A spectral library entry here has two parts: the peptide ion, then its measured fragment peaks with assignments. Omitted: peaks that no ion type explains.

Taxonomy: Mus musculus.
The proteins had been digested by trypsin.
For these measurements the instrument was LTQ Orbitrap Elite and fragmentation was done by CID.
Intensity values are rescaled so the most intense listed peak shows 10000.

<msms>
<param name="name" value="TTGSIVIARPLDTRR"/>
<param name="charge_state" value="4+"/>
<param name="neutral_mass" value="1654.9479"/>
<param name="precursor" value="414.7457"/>
<MZ>175.106 175.121 203.103 216.638 326.172 437.278 466.286 482.274 485.294 518.982 549.333 603.848 612.854 899.535</MZ>
<int>481 116 1127 7964 422 134 339 161 10000 682 105 3242 1949 346</int>
<assignment>"a2" "y1" "b2" "y3 2+" "internal PLD" "y11 3+" "y12 3+" "internal RPLD" "y13 3+" "y14 3+" "y9 2+" "b12-H2O 2+" "b12 2+" "b9"</assignment>
</msms>
Confidence: very strong, 99%